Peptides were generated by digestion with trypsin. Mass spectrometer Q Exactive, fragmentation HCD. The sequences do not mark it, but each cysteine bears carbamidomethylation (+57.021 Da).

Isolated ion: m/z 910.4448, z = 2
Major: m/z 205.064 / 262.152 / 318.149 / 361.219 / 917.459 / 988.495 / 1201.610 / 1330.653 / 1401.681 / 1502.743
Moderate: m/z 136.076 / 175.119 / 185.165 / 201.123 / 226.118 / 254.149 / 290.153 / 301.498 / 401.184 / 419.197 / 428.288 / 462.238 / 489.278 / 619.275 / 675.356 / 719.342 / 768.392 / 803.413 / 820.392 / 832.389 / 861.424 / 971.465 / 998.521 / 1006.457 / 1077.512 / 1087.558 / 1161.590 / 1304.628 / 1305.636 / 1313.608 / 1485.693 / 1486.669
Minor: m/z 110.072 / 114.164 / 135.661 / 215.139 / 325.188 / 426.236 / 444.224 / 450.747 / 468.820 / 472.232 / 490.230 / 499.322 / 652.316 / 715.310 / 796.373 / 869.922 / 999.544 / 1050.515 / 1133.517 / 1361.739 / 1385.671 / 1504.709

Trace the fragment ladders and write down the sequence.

The precursor at m/z 910.4448, charge 2+, has a neutral mass of 1818.875 Da.

y ions: C-terminus first, starting mass water plus a proton (19.018):
y1 175.119: +156.101 = R
y2 262.152: +87.033 = S
y3 361.219: +99.067 = V
y4 489.278: +128.059 = Q
y5 675.356: +186.078 = W
y6 803.413: +128.057 = Q
y7 917.459: +114.046 = N
y8 988.495: +71.036 = A
y9 1087.558: +99.063 = V
y10 1201.610: +114.052 = N
y11 1330.653: +129.043 = E
y12 1401.681: +71.028 = A
y13 1502.743: +101.062 = T
Final y -> MH+: 317.14 = a gap that fits M + W (order open)

Series: b; read from: N-terminus; start: a proton (1.007):
b2 205.064: +204.057 = a gap that fits G + M(+15.99) (order open)
b3 318.149: +113.085 = L/I
b4 419.197: +101.048 = T
b5 490.230: +71.033 = A
b6 619.275: +129.045 = E
b8 832.389: +213.114 = a gap that fits G + R, or N + V (order open)

What the steps support is [204.057]LTAENVANQWQVSR; they leave the rest open. L stands for leucine or isoleucine, which have the same mass.

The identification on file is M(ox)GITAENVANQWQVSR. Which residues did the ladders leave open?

204.057 = M(ox)G (calculated 204.057)
The whole peptide comes to 1818.868 Da, against 1818.875 measured.

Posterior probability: 99%
Peak assignments: 175.119 is y1, 205.064 is b2, 215.139 is internal-IT, 254.149 is b3-CH4SO, 262.152 is y2, 290.153 is a3, 318.149 is b3, 361.219 is y3, 401.184 is b4-H2O, 419.197 is b4, 426.236 is b5-CH4SO, 462.238 is a5, 489.278 is y4, 490.230 is b5, 619.275 is b6, 675.356 is y5, 715.310 is b7-H2O, 768.392 is b8-CH4SO, 803.413 is y6, 832.389 is b8, 917.459 is y7, 971.465 is y8-NH3, 988.495 is y8, 1087.558 is y9, 1201.610 is y10, 1313.608 is b12-H2O, 1330.653 is y11, 1401.681 is y12, 1485.693 is y13-NH3, 1502.743 is y13